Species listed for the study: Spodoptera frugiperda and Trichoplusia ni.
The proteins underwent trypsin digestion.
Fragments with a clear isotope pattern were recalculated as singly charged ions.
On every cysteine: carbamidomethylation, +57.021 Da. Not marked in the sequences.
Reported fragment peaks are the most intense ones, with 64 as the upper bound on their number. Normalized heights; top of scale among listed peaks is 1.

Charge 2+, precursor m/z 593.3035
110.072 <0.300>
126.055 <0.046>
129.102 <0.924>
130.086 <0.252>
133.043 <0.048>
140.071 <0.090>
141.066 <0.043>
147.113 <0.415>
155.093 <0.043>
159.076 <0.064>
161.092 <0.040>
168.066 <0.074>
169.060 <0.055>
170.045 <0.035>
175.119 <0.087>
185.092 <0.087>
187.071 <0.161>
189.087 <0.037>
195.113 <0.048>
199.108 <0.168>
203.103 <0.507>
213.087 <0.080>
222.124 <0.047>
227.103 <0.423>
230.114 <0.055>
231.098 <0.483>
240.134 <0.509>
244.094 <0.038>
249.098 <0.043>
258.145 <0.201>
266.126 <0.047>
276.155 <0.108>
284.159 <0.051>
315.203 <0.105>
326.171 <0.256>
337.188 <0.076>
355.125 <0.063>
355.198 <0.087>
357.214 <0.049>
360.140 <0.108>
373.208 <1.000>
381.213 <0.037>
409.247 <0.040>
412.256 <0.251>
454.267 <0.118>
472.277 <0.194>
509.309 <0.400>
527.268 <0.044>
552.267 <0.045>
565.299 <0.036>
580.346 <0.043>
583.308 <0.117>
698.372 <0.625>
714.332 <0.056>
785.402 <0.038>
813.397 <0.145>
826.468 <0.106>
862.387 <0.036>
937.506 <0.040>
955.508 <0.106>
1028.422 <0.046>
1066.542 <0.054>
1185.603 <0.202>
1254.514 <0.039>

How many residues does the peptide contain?
10 residues.

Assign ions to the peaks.
129.102 is y(1)-H2O; 130.086 is y(1)-NH3; 147.113 is y(1); 199.108 is PE-CO internal; 203.103 is a(2); 213.087 is b(2)-H2O; 227.103 is PE internal; 231.098 is b(2); 258.145 is y(2)-H2O; 276.155 is y(2); 326.171 is PEV internal; 355.198 is y(3)-H2O; 360.140 is b(3); 373.208 is y(3); 454.267 is y(4)-H2O; 472.277 is y(4); 552.267 is PEVPE internal; 583.308 is y(5)-H2O; 698.372 is y(6); 714.332 is b(6); 785.402 is a(7); 813.397 is b(7); 826.468 is y(7); 937.506 is y(8)-H2O; 955.508 is y(8); 1066.542 is y(9)-H2O; 1185.603 is p

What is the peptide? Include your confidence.
TEEKPEVPEK, probability 0.99

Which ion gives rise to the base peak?
m/z 373.208 is assigned as y(3), that is, the last 3 residues (PEK), charge 1+.

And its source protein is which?
SFRICE_009896 (SFRICE_009896, A0A2H1WXX7, Spodoptera frugiperda), residues 2284 to 2293 (shared; other genes: 1).

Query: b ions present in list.
b2, b3, b6 and b7.